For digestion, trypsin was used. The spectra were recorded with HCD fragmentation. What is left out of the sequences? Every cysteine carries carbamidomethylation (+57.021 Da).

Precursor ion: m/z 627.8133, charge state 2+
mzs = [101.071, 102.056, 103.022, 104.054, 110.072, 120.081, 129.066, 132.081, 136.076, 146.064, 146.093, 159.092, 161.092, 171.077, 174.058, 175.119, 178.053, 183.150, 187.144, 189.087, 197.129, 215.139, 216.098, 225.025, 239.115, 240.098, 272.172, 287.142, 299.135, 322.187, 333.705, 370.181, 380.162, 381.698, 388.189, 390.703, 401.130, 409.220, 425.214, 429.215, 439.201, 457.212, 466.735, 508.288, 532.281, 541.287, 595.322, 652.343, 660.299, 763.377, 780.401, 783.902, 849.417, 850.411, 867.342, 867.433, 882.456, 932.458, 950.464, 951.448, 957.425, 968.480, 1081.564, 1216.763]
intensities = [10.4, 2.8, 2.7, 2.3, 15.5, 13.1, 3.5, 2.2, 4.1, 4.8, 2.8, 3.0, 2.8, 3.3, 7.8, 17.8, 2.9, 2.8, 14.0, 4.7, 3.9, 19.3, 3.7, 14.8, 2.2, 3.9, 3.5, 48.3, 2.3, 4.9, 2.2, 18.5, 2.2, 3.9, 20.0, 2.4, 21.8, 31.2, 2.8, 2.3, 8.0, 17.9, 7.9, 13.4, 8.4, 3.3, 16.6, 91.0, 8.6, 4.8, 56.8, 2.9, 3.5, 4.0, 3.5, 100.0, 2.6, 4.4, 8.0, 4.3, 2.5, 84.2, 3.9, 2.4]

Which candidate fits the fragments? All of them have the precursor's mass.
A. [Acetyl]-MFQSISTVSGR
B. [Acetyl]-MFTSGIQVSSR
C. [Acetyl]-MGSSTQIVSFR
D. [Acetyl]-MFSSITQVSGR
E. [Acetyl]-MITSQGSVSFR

Choice E, [Acetyl]-MITSQGSVSFR. Matches (b and y ions) = 4 for A, 4 for B, 7 for C, 4 for D and 16 for E.

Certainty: very strong, 99%
Marked peaks:
- 101.07: Q immonium
- 104.05: M immonium
- 120.08: F immonium
- 146.06: a1
- 161.09: TS-CO internal
- 171.08: TS-H2O internal
- 174.06: b1
- 175.12: y1
- 187.14: IT-CO internal
- 189.09: TS internal
- 197.13: IT-H2O internal
- 215.14: IT internal
- 216.10: SQ internal
- 287.14: b2
- 322.19: y2
- 370.18: b3-H2O
- 381.70: y7-H2O 2+
- 388.19: b3
- 390.70: y7 2+
- 409.22: y3
- 425.21: y8-H2O 2+
- 457.21: b4-H2O
- 508.29: y4
- 532.28: y10-H2O 2+
- 541.29: y10 2+
- 595.32: y5
- 652.34: y6
- 660.30: b6
- 763.38: y7-NH3
- 780.40: y7
- 849.42: y8-H2O
- 850.41: y8-NH3
- 867.43: y8
- 950.46: y9-H2O
- 951.45: y9-NH3
- 968.48: y9
- 1081.56: y10